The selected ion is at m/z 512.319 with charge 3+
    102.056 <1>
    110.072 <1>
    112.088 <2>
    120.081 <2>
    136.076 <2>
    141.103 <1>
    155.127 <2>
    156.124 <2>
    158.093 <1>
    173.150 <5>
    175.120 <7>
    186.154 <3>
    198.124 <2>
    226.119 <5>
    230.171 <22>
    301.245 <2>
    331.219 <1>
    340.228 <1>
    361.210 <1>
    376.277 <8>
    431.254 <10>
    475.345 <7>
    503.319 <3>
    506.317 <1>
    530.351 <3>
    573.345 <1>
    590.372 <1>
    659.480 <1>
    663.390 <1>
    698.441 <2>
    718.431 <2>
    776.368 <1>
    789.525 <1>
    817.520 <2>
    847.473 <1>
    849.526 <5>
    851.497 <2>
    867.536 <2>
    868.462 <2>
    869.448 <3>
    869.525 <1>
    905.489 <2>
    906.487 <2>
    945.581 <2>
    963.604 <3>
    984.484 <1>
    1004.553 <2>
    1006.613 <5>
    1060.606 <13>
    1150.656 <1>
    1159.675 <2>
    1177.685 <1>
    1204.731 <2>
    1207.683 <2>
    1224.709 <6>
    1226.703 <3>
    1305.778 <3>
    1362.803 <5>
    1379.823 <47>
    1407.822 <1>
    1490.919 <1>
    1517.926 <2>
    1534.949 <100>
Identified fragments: immonium E = 102.056, intact tag = 230.171, b1 = 331.219, y1 = 376.277, y2 = 475.345, p-H2O^3+ = 506.317, y3-NH3 = 573.345, y3 = 590.372, y4 = 718.431, a3 = 789.525, b3 = 817.520, y5 = 847.473, b4 = 945.581, b5 = 1060.606, b6 = 1159.675, y6 = 1204.731, p = 1534.949
Best hit: (+229.16)-TK(+229.16)EQDVK(+229.16) [probable]
Mods: a TMT 6/10/11-plex tag on the N-terminus, a TMT 6/10/11-plex tag on K2 and a TMT 6/10/11-plex tag on K7; Molecular formula: C59[13C]12H122N13[15N]3O20; Explained intensity: 50%; Organism: Cupriavidus necator; Peptide ends: one end was not made by the enzyme; Order not shown by the fragments: none

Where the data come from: Organism of origin: Cupriavidus necator H16. The study examines how Cupriavidus necator H16 responds to nitrogen limitation, which induces PHA bioplastic production. Cells were grown 48 h in minimal gluconate medium with full or limited ammonium. They were compared by expression proteomics and by TMT-labelled thermal proteome profiling of intact cells across a heat gradient. Conditions of this sample: strain: H16; material: cells. Protease: trypsin. Measurements were performed with Q Exactive as the instrument. Peaks come from MaxQuant's processed lists, in which most multiply charged fragments are given as 1+.